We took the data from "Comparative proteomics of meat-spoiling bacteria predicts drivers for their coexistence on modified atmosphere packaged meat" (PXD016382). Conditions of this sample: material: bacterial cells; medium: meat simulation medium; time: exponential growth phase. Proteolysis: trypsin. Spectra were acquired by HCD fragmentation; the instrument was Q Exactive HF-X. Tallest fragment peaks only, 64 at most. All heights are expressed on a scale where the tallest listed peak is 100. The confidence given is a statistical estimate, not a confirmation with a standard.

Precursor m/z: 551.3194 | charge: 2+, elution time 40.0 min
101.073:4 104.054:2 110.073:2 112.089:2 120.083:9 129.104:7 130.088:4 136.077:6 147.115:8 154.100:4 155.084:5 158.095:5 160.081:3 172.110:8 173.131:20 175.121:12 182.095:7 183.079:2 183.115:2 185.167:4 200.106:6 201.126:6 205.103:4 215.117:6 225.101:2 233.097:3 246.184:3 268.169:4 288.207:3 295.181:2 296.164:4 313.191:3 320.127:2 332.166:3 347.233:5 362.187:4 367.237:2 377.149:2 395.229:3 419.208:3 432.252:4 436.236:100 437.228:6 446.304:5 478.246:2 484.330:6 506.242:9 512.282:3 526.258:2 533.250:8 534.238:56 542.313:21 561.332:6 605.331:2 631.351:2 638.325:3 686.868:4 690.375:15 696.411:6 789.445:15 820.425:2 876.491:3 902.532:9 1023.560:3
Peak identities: y1 at 147.115 | y2 at 246.184 | y3 at 347.233 | y4 at 446.304 | y5 at 561.332 | y6 at 690.375 | y7 at 789.445 | y7²⁺ at 395.229 | y8 at 902.532 | b2 at 200.106 | b3 at 313.191 | y1-H2O at 129.104 | y1-NH3 at 130.088 | b2-H2O at 182.095 | b2-NH3 at 183.079 | b3-H2O at 295.181 | b3-NH3 at 296.164 | b6-H2O at 638.325 | a1 at 101.073 | a2 at 172.110 | p-H2O²⁺ at 542.313
Sequence: QAIVEDVTVK [99%]
Molecular formula: C48H84N12O17 | Theoretical neutral mass: 1100.6077 Da | Error: +15.0 ppm | Matched intensity: 30% | Source protein: Large ribosomal subunit protein uL10 (rplJ, A0AAW9JVB0) | Protein positions: 10-19 | Taxon: Carnobacterium maltaromaticum | Precursor neutral mass: 1100.624 Da